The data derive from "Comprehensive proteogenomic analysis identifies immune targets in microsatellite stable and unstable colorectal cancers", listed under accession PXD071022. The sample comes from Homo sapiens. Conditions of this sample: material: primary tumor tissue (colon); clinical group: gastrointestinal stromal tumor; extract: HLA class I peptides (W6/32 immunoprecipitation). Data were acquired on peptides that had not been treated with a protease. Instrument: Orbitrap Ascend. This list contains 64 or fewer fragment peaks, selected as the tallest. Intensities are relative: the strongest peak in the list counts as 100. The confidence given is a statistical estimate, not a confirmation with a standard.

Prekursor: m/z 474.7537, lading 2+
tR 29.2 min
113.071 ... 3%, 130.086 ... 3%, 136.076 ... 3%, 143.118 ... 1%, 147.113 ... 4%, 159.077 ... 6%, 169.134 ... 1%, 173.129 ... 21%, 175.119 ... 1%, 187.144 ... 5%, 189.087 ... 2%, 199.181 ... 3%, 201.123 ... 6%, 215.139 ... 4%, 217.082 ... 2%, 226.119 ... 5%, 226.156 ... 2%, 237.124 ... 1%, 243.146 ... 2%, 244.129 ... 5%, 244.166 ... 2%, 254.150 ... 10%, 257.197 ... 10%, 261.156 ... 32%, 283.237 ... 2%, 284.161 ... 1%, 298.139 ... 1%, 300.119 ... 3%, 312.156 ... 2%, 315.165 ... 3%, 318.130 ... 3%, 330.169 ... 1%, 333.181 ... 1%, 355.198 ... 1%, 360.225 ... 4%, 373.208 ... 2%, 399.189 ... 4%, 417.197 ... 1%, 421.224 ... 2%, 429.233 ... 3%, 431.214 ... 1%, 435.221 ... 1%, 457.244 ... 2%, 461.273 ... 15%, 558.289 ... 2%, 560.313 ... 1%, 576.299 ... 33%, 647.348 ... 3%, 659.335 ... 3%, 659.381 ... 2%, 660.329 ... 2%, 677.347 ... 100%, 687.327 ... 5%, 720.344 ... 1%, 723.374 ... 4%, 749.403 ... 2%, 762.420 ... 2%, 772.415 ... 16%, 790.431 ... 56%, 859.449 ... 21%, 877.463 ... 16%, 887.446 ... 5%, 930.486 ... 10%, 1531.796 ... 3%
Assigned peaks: {"147.113": "y1", "261.156": "y2", "360.225": "y3", "461.273": "y4", "576.299": "y5", "677.347": "y6", "790.431": "y7", "877.463": "y8", "159.077": "b2", "373.208": "b4", "130.086": "y1-NH3", "243.146": "y2-H2O", "244.129": "y2-NH3", "558.289": "y5-H2O", "659.335": "y6-H2O", "330.169": "y6-H2O(2+)", "772.415": "y7-H2O", "859.449": "y8-H2O", "254.150": "b3-H2O", "355.198": "b4-H2O", "244.166": "a3", "173.129": "internal-SL-CO", "187.144": "internal-LT-CO", "189.087": "internal-TD-CO", "201.123": "internal-SL", "215.139": "internal-LT", "217.082": "internal-TD", "300.119": "internal-TDT-H2O", "315.165": "internal-TVN", "318.130": "internal-TDT", "417.197": "internal-SLTD", "431.214": "internal-LTDT"}
First choice: ASLTDTVNK, 0.99
PTMs: none | Calculated mass: 947.4924 Da | Share of listed intensity explained: 81% | Backbone bonds with an ion: 8 of 8 | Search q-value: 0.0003 | Protein: Protein TASOR (TASOR, Q9UK61) | Location: 787-795 | Stretches of unproven order: none